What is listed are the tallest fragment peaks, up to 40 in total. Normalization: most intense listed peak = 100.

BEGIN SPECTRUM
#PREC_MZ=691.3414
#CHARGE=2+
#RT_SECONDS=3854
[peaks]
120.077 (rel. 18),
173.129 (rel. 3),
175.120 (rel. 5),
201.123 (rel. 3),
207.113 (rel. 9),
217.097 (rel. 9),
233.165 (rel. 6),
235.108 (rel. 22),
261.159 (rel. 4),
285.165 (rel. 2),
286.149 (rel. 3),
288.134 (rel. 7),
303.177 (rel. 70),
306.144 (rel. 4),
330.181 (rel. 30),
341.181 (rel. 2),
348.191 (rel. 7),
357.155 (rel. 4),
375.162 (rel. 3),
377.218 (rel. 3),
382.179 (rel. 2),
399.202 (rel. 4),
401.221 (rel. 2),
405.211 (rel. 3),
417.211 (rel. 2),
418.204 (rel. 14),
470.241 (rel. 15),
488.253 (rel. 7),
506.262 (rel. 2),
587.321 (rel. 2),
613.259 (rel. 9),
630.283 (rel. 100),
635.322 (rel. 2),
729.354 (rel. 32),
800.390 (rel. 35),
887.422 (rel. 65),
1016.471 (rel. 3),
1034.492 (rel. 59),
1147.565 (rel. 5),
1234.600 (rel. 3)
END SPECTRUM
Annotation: y1 175.120, y2 303.177, y3 418.204, y5 630.283, y6 729.354, y7 800.390, y8 887.422, y9 1034.492, y10 1147.565, y11 1234.600, b2 235.108, b3 348.191, y2-H2O 285.165, y2-NH3 286.149, y5-NH3 613.259, y9-H2O 1016.471, b2-H2O 217.097, b3-H2O 330.181, b6-H2O 635.322, a2 207.113, int(SI-CO) 173.129, int(SI) 201.123, int(IF-CO) 233.165, int(IF) 261.159, int(FSA-H2O) 288.134, int(FSA) 306.144, int(FSAV) 405.211
Rank 1: FSIFSAVPDDQR 99%
Modifications: none
Calculated mass: 1380.6674 Da
Precursor mass error: +0.6 ppm
Intensity explained: 89%
Bond coverage: 10 of 11
Taxon: Sordaria macrospora
Residues whose order the peaks leave open: P8-D9

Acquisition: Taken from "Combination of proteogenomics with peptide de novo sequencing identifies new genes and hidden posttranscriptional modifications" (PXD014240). Sample: Sordaria macrospora. Recorded for this sample: strain: R19027 (wild type); genotype: wild type; genome: PRJNA391581; material: mycelium; time: 7 days; medium: BMM liquid medium; method: trypsin digestion, pH 8. The peptides result from digestion with trypsin.